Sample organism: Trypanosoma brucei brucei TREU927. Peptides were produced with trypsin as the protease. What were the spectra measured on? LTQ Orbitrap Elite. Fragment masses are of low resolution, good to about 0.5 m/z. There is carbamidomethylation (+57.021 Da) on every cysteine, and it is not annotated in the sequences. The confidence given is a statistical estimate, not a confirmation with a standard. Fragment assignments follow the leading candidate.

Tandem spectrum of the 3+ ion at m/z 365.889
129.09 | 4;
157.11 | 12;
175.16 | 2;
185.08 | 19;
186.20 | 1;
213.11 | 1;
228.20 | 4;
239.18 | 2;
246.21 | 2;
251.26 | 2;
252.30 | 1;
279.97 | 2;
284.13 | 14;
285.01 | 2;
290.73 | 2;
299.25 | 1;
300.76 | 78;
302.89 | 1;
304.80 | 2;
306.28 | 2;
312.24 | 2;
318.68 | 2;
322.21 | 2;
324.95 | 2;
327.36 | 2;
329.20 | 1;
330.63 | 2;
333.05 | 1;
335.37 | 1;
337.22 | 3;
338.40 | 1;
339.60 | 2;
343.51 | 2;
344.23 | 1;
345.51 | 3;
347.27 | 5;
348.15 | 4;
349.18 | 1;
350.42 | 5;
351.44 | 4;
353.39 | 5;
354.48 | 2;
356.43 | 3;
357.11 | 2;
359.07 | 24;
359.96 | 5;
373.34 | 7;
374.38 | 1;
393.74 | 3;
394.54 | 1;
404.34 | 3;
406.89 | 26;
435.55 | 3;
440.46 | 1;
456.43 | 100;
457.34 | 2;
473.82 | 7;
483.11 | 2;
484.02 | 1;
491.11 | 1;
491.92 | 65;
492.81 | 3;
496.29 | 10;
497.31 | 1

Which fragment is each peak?
m/z 373.34: y3 +PTR
m/z 300.76: y5++ +VK
m/z 406.89: y7++ +PD
m/z 456.43: y8++ +V
m/z 491.92: y9++ +A
m/z 185.08: b2 +IA
m/z 284.13: b3 +V
m/z 496.29: b5 +PD
m/z 157.11: a2 or y1-H2O
m/z 374.38: y3 iso1
m/z 497.31: b5 iso1

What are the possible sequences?
IAVPDVKPTR
Match confidence: 99%
Alternatives: none found

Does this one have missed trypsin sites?
Missed sites: 0.

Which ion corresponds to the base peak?
The peak at m/z 456.43 is the ion y8++, which here means the last 8 residues (VPDVKPTR), charge 2+.

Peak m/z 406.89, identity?
m/z 406.89 is labelled y7++, which refers to the last 7 residues (PDVKPTR), charge 2+.